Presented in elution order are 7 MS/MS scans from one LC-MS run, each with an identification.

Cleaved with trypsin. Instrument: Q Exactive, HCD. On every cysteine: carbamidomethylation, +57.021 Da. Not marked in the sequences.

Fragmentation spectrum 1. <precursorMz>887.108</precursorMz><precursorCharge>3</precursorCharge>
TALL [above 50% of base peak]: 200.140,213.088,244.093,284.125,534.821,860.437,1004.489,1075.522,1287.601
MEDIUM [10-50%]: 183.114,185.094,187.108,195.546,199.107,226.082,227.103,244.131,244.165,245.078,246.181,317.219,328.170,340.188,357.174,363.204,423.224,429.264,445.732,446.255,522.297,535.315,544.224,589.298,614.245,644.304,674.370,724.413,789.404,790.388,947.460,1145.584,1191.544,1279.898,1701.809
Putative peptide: AKYPEITVNELNPDAGSADEVEAVK
Reliability: high
Next best: n/a
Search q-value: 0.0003
Assignments:
213.088,internal-PD
1287.601,y(13)
1004.489,y(10)
200.140,b(2)
860.437,y(8)
284.125,internal-PDA
1075.522,y(11)
244.093,internal-NE
317.219,y(3)
340.188,internal-PEI
789.404,y(7)
227.103,internal-PE
674.370,y(6)
363.204,b(3)
357.174,internal-NEL
226.082,internal-NE-H2O
1145.584,b(10)
446.255,y(4)
183.114,b(2)-NH3
947.460,y(9)
644.304,y(13) 2+
185.094,internal-PD-CO
589.298,b(5)
199.107,internal-PE-CO
246.181,y(2)
245.078,internal-DE

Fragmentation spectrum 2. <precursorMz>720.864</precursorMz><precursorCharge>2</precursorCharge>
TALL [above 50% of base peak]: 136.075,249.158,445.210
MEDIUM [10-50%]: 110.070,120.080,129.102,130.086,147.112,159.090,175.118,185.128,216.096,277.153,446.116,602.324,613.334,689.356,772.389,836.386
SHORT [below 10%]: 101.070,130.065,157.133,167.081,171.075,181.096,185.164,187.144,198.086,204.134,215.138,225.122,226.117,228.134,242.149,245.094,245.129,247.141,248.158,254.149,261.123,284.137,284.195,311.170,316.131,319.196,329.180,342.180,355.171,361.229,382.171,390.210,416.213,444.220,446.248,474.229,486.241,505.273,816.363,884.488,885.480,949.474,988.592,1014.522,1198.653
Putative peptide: YLNTIM[Oxidation]SPWATK
Reliability: high
Next best: n/a
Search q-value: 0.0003
Assignments:
136.075,imm. Y
249.158,a(2)
445.210,internal-IM[Oxidation]SP
129.102,y(1)-H2O
277.153,b(2)
147.112,y(1)
602.324,y(5)
836.386,y(7)
772.389,y(7)-CH4SO
130.086,y(1)-NH3
159.090,imm. W
216.096,internal-NT
689.356,y(6)
248.158,y(2)
198.086,internal-NT-H2O
319.196,y(3)
228.134,internal-LN
311.170,internal-LNT-H2O
474.229,b(4)-H2O
505.273,y(4)
885.480,y(8)-CH4SO
355.171,internal-PWA
949.474,y(8)
284.137,internal-PW
261.123,internal-IM[Oxidation]
187.144,internal-TI-CO
215.138,internal-TI
329.180,internal-LNT

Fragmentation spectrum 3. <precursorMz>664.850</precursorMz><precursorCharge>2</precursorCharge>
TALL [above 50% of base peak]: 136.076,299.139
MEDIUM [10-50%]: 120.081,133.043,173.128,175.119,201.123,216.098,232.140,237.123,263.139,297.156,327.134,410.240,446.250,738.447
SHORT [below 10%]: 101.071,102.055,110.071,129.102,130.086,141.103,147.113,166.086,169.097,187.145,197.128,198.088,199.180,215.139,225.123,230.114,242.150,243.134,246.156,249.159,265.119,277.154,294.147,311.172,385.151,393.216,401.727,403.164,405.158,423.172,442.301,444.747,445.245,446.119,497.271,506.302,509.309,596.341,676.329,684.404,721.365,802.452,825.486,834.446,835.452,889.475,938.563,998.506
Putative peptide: YYLSPAQLVM[Oxidation]K
Reliability: high
Next best: n/a
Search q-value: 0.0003
Assignments:
136.076,imm. Y
299.139,a(2)
327.134,b(2)
297.156,internal-PAQ
738.447,y(7)-CH4SO
410.240,internal-PAQL
129.102,y(1)-H2O
802.452,y(7)
294.147,y(2)
825.486,y(8)-CH4SO
393.216,y(3)
101.071,imm. Q
889.475,y(8)
445.245,y(8) 2+
938.563,y(9)-CH4SO
401.727,y(7) 2+
147.113,y(1)
442.301,y(4)-CH4SO
509.309,internal-PAQLV
130.086,y(1)-NH3
506.302,y(4)

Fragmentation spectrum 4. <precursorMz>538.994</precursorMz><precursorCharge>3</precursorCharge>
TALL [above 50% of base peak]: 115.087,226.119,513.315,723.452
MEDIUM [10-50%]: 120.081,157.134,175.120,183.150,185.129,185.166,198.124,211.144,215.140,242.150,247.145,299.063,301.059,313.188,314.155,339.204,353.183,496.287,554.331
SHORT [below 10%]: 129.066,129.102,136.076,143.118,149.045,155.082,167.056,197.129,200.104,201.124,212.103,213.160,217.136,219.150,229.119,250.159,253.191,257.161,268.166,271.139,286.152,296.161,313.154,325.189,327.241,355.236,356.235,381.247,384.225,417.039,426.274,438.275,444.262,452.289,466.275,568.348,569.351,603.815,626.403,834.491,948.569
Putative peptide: LAQAIGLPQPLPLQR
Reliability: high
Next best: n/a
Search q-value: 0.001
Assignments:
723.452,y(6)
513.315,y(4)
175.120,y(1)
313.188,b(3)
157.134,a(2)
496.287,y(4)-NH3
242.150,internal-AIG
339.204,internal-LPQ
185.129,b(2)
554.331,b(6)
948.569,y(8)
257.161,y(4) 2+
271.139,internal-AQA
384.225,b(4)
466.275,y(8)-NH3 2+
452.289,internal-LPLQ
286.152,y(2)-NH3
834.491,y(7)-NH3
355.236,internal-AIGL
626.403,y(5)
268.166,internal-GLP
296.161,b(3)-NH3

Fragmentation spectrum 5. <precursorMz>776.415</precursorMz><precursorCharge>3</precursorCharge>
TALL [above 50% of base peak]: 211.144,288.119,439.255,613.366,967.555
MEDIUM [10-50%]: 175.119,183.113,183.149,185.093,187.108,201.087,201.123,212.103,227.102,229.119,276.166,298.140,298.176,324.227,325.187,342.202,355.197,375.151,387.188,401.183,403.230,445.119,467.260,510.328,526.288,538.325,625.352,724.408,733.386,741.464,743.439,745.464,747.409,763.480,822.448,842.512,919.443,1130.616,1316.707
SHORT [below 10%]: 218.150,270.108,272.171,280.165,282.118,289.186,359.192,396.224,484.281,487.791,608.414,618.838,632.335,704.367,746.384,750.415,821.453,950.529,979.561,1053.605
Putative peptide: SAEVSPLLDVWYPEKPINAAK
Reliability: high
Next best: n/a
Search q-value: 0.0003
Assignments:
288.119,b(3)
967.555,y(9)
613.366,y(6)
439.255,internal-PLLD
1130.616,y(10)
298.176,internal-SPL
201.123,y(2)-NH3
355.197,internal-PEK
1316.707,y(11)
324.227,internal-PLL
741.464,y(7)
403.230,y(4)
538.325,internal-PLLDV
325.187,internal-PIN
822.448,y(14) 2+
387.188,b(4)
467.260,internal-PINAA
401.183,internal-DVW
342.202,internal-LLD
484.281,y(9) 2+
950.529,y(9)-NH3
289.186,y(3)
270.108,b(3)-H2O
280.165,internal-SPL-H2O
359.192,a(4)
396.224,internal-PINA
218.150,y(2)

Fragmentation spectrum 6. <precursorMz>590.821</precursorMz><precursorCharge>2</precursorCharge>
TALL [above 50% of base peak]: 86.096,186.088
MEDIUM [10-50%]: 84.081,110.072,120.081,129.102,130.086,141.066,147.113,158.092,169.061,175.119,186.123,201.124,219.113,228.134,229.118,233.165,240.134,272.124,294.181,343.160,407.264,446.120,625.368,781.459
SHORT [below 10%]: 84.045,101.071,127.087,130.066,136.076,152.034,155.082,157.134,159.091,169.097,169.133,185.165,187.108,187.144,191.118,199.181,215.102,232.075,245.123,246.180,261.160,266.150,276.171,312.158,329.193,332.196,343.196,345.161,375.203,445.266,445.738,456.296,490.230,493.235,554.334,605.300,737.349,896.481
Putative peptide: ANVDGVAFLFK
Reliability: high
Next best: n/a
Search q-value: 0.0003
Assignments:
186.088,b(2)
86.096,imm. L/I
120.081,imm. F
169.061,b(2)-NH3
294.181,y(2)
147.113,y(1)
84.081,imm. K-NH3
129.102,y(1)-H2O
272.124,internal-VDG
407.264,y(3)
130.086,y(1)-NH3
158.092,a(2)
233.165,internal-FL-CO
228.134,internal-GVA
343.160,internal-DGVA
625.368,y(5)
781.459,y(7)
219.113,internal-AF
554.334,y(4)
261.160,internal-FL
187.108,internal-VD-CO
896.481,y(8)
276.171,y(2)-H2O
332.196,internal-AFL
375.203,internal-GVAF
191.118,internal-AF-CO
215.102,internal-VD

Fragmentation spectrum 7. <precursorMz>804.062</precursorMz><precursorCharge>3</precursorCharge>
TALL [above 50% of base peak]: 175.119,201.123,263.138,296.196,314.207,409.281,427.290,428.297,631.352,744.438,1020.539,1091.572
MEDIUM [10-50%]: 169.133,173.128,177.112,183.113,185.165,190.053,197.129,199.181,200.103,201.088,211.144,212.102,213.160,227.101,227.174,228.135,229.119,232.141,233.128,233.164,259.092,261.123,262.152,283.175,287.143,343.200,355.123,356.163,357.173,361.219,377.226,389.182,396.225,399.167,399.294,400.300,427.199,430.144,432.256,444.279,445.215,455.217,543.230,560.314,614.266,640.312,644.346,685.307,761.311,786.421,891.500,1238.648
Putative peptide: EGADLGSM[Oxidation]PVAQFAEFLAQAVSR
Reliability: high
Next best: n/a
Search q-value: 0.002
Assignments:
631.352,y(6)
744.438,y(7)
1020.539,y(9)
1091.572,y(10)
175.119,y(1)
560.314,y(5)
891.500,y(8)
432.256,y(4)
355.123,b(4)-H2O
1238.648,y(11)
396.225,internal-PVAQ
262.152,y(2)
361.219,y(3)